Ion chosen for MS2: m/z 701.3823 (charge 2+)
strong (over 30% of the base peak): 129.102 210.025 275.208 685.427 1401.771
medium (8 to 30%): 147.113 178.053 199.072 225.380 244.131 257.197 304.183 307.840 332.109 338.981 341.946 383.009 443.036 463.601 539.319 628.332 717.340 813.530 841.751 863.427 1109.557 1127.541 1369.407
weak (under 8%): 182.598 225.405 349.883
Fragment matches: y1 +K (147.113), y2 +K (275.208), y6 (685.427), y7 +K (813.530), b6 (717.340), b10 (1127.541), b11^2 +K (628.332), y1-H2O (129.102), y2-H2O (257.197), b2-H2O (199.072), b10-H2O (1109.557), int SED (332.109), int PVVDK (539.319)
Likeliest peptide: (ac)-SSEDKKPVVDKK (0.90)
Elemental formula: C60H104N16O22
Mass error: -0.8 ppm
Explained intensity: 52%
From protein: Ran-specific GTPase-activating protein 1 (YRB1, P41920)
Observed mass: 1400.750 Da
Residues the ladder does not order: S1-K5, P7-D10

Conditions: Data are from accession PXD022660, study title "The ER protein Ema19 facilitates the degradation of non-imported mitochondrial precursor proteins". The study covers Chlamydomonas reinhardtii and Saccharomyces cerevisiae. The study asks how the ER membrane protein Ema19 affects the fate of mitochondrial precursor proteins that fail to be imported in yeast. Recorded for this sample: material: cell lysate; medium: full medium with 2% glucose; extract: GFP-Trap co-immunoprecipitation, on-bead tryptic digest. The sample was digested using trypsin. Instrument for these spectra: Q Exactive HF. The peak lists were processed by MaxQuant, which moves fragments of known charge to their 1+ m/z.